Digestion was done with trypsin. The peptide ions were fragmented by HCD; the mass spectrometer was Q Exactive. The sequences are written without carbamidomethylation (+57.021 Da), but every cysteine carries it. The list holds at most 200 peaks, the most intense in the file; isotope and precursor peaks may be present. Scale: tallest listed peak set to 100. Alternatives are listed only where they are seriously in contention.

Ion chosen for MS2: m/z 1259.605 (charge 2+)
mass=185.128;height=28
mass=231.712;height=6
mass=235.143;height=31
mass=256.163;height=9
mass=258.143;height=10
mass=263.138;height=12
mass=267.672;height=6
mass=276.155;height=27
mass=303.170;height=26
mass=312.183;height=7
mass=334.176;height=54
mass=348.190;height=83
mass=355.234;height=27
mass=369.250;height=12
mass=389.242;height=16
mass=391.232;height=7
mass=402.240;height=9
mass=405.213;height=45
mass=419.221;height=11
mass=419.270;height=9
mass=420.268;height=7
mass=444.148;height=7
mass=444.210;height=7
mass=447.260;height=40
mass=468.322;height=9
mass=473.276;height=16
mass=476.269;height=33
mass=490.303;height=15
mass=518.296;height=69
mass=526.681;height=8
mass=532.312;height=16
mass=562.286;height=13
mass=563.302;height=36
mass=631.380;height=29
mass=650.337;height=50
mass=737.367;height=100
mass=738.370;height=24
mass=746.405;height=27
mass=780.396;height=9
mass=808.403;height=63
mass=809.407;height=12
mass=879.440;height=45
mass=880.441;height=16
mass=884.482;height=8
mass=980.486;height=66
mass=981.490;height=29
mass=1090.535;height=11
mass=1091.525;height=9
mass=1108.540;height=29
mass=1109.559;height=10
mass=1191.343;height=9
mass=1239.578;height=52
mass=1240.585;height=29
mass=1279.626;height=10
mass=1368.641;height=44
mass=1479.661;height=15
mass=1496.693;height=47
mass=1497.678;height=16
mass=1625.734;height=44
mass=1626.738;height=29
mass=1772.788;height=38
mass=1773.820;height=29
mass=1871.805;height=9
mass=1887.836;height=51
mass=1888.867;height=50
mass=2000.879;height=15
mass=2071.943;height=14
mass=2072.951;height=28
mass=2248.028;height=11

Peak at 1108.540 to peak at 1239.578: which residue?
Between the peaks lies a gap of 131.038, matching methionine (M), for which the residue mass is 131.040.

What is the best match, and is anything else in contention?
LAYVALDFEQEMQTAASSSSLEK (almost certain, 99%)

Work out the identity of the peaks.
276.155: y2
389.242: y3
476.269: y4
563.302: y5
650.337: y6
737.367: y7
808.403: y8
879.440: y9
980.486: y10
1108.540: y11
1239.578: y12
1368.641: y13
1496.693: y14
1625.734: y15
1772.788: y16
1887.836: y17
2000.879: y18
2071.943: y19
185.128: b2
348.190: b3
447.260: b4
518.296: b5
631.380: b6
746.405: b7
1279.626: b11
258.143: y2-H2O
1090.535: y11-H2O
1091.525: y11-NH3
1479.661: y14-NH3
490.303: a5
235.143: int YV-CO
263.138: int YV
334.176: int AYV
405.213: int AYVA
738.370: y7 M+1
809.407: y8 M+1
880.441: y9 M+1
981.490: y10 M+1
1240.585: y12 M+1
1626.738: y15 M+1
2072.951: y19 M+1